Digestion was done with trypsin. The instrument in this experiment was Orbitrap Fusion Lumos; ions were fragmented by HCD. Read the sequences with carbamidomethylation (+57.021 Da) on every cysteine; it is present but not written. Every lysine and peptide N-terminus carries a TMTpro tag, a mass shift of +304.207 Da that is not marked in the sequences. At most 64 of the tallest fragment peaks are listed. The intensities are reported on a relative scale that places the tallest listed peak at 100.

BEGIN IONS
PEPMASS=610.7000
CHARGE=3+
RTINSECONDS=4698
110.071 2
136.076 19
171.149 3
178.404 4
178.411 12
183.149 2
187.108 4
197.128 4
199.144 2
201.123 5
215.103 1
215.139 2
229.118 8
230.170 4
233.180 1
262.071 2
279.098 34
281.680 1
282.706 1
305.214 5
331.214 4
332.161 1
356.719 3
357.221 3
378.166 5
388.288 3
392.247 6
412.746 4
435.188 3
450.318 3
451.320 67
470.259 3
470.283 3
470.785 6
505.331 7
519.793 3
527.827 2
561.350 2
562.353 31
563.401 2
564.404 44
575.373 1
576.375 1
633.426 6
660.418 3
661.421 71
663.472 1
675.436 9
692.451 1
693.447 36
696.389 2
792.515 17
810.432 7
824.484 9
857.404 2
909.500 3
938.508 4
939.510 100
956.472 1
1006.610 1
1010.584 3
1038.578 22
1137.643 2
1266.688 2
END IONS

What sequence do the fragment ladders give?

Precursor neutral mass is 1829.078 Da (m/z 610.7000, charge state 3+).

Series: y; read from: C-terminus; start: water plus a proton (19.018):
y1 451.320: +432.302 = K(+304.21)
y2 564.404: +113.084 = L/I
y3 693.447: +129.043 = E
y4 792.515: +99.068 = V
y6 1006.610: +214.095 = a gap that may be D + V (this step gives no order)
MH+ - last y ion: 823.48 = a gap (residues unknown)

b series from the N-terminal end, starting value H+ (1.007):
b1 392.247: +391.240 = S with the terminal +304.21
b2 505.331: +113.084 = L/I
b3 562.353: +57.022 = G
b4 661.421: +99.068 = V
b5 824.484: +163.063 = Y
b6 939.510: +115.026 = D
b7 1038.578: +99.068 = V
b8 1137.643: +99.065 = V
b9 1266.688: +129.045 = E
MH+ - H2O - last b ion: 545.39 = a gap that may be K(+304.21) + L/I (this step gives no order)

Assigned peptide SIGVYDVVELK, theoretical mass 1829.080 Da. Caveat: nothing in these steps tells L from I.

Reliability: 99%
Ions assigned: y1 451.320 | y2 564.404 | y2^2 282.706 | y3 693.447 | y4 792.515 | y6 1006.610 | b1 392.247 | b2 505.331 | b3 562.353 | b4 661.421 | b5 824.484 | b6 939.510 | b7 1038.578 | b8 1137.643 | b9 1266.688 | y3-H2O 675.436 | a4 633.426 | a7 1010.584 | int VV-CO 171.149 | int DV-CO 187.108 | int VV 199.144 | int VE-CO 201.123 | int DV 215.103 | int VE 229.118 | int YD 279.098 | int VYD 378.166 | int GVYD 435.188 | imm(Y) 136.076 | tag ion 305.214